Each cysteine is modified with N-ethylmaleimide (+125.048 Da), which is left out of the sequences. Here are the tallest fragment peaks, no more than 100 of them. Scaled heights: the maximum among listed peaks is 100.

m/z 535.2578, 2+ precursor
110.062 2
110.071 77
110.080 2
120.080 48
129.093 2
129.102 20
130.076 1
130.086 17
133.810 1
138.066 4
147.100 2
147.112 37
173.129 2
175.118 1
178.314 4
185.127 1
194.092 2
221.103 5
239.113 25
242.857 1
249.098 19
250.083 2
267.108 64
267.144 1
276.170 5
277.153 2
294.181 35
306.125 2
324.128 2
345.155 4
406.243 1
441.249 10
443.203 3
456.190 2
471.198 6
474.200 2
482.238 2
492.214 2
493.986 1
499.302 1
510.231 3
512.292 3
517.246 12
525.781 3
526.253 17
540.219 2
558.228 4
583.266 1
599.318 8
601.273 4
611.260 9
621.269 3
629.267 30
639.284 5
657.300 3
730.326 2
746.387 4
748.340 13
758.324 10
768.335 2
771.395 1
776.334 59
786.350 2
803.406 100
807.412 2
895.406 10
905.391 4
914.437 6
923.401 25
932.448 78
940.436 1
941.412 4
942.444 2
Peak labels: 147.112 y1 +K, 294.181 y2 +F, 441.249 y3 +F, 599.318 y5 +SA, 746.387 y6 +F, 803.406 y7 +G, 932.448 y8 +E, 267.108 b2 +HE, 324.128 b3 +G, 471.198 b4 +F, 558.228 b5 +S, 629.267 b6 +A, 776.334 b7 +F, 923.401 b8 +F, 129.102 y1-H2O, 130.086 y1-NH3, 276.170 y2-H2O, 277.153 y2-NH3, 914.437 y8-H2O, 249.098 b2-H2O, 540.219 b5-H2O, 611.260 b6-H2O, 758.324 b7-H2O, 905.391 b8-H2O, 239.113 a2, 443.203 a4, 601.273 a6, 748.340 a7, 895.406 a8, 526.253 prec-H2O^2, 110.071 immonium H, 120.080 immonium F
Ranking:
* HEGFSAFFK	99%
Formula: C52H68N12O13; Monoisotopic mass: 1068.5029 Da; Intensity explained: 88%; Bond coverage: 8 of 8; Measured neutral mass: 1068.501 Da; Order taken from the database: none

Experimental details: The study's record names Yarrowia lipolytica and Rhodotorula toruloides. Conditions of this sample: strain: IFO0880; material: cells; method: label-free data-dependent acquisition, Orbitrap Fusion Lumos. The protease here was trypsin. Fragmentation used: HCD.